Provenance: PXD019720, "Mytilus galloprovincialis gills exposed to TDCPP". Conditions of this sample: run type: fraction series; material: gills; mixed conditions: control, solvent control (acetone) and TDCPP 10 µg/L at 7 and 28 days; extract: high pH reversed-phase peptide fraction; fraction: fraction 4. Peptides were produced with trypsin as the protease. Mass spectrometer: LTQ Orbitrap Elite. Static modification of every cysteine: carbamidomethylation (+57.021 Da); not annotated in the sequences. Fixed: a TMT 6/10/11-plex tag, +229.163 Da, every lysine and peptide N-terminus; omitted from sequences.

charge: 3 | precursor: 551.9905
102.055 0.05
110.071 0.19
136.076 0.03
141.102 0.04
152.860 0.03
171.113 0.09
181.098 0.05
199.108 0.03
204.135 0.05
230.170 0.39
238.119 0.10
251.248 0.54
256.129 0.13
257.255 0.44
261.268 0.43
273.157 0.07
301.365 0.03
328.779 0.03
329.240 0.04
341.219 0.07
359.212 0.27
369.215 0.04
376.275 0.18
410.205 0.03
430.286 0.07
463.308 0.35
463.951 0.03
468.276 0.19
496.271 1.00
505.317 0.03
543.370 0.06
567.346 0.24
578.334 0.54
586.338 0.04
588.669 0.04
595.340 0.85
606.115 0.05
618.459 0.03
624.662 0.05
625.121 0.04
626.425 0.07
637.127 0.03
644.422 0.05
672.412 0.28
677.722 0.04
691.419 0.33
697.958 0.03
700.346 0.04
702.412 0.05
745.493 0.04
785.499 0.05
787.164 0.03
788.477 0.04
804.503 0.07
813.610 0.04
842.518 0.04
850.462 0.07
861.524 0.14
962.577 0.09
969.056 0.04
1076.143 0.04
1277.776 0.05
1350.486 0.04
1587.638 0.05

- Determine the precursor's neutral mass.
  It is 1652.950 Da, since (m/z − 1.00728) × 3 gives that value.

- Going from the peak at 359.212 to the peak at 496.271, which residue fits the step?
  Delta = 137.059; match: histidine (H) (residue mass 137.059).

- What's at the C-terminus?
  K = lysine.

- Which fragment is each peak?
  102.06	immonium E
110.07	immonium H
171.11	int(GL)
181.10	int(PT-H2O)
199.11	int(PT)
230.17	tag ion
238.12	int(PTG-H2O)
256.13	int(PTG)
359.21	b1
369.22	int(PTGL)
376.28	y1
463.31	y2
468.28	a2
496.27	b2
567.35	a3
578.33	y3
595.34	b3
691.42	y4
804.50	y5
850.46	b6
861.52	y6
962.58	y7

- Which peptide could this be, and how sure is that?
    EHVPTGLLDSK | 0.99